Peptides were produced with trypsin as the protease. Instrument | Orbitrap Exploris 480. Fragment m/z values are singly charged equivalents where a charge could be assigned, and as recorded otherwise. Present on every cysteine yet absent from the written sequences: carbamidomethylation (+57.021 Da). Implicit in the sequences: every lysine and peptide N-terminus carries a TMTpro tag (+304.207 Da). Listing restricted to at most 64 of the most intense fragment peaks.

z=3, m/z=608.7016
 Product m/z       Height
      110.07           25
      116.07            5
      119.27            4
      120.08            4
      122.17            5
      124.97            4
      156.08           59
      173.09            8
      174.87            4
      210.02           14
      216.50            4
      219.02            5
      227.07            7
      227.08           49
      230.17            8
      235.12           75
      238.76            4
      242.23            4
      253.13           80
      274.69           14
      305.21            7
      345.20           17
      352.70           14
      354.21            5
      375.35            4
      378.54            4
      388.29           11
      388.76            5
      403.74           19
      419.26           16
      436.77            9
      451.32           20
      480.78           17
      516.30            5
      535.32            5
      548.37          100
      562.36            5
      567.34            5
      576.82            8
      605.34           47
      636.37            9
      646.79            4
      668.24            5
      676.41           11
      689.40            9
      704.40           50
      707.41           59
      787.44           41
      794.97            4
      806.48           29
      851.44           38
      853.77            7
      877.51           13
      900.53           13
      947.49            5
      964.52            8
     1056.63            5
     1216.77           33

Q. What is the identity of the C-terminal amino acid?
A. Lysine, K.

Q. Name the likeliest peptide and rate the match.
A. MVTAVATAQVPK
Probability correct: 0.99
Lower-ranked matches: nothing close

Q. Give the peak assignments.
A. 548.37 y(2), 707.41 b(4), 806.48 b(5), 451.32 y(1), 274.69 y(2)^2+, 877.51 b(6), 689.40 b(4)-H2O, 636.37 b(3), 305.21 whole tag, 535.32 b(2)

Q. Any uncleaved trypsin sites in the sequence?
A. Zero.